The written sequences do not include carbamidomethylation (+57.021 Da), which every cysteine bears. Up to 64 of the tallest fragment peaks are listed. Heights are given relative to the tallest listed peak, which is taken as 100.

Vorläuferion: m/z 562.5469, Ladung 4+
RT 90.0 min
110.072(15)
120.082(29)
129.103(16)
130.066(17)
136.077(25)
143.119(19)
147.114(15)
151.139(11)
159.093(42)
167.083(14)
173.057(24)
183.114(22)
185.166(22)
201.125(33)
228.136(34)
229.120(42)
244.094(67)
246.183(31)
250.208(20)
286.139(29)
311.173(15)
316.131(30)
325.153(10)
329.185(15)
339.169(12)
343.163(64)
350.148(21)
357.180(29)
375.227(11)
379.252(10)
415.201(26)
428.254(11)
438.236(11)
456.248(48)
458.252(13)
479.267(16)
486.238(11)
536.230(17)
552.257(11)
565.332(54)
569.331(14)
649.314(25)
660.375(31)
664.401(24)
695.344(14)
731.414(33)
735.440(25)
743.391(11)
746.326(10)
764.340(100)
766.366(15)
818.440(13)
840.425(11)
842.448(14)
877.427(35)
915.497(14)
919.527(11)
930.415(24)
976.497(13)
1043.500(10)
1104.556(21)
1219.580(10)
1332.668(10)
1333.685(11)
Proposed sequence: IDGAVIPDHWLDPSAVWEVK
Match probability: 99%
Intensity explained: 61% | Protein match: DNA ligase 1 (LIG1, P18858) | Species: Homo sapiens | Residues the ladder does not order: I1-D2, P7-W10, L11-D12, V16-W17
Fragment matches: y1 (147.114); y2 (246.183); y3 (375.227); y5 (660.375); y6 (731.414); y7 (818.440); y8 (915.497); y8^2 (458.252); b2 (229.120); b3 (286.139); b4 (357.180); b5 (456.248); b6 (569.331); b10 (1104.556); b12 (1332.668); y1-H2O (129.103); b4-H2O (339.169); b5-H2O (438.236); a2 (201.125); a4 (329.185); a5 (428.254); int GAV (228.136); int DGA (244.094); int DGAV (343.163); int PDH (350.148); int WLD (415.201); int AVWE (486.238); int PDHW (536.230); int DHWL (552.257); int PDHWL (649.314); int PDHWLD (764.340); immonium H (110.072); immonium W (159.093)

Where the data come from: The specimen is from Homo sapiens. Sample conditions: extract: whole proteome; method: triplex SILAC (light/medium/heavy), basic reversed-phase fractionation, Q Exactive; silac mix: light DMSO, medium lenalidomide 1 uM, heavy lenalidomide 10 uM; fraction: 17. Digest: trypsin. The data were collected using HCD fragmentation.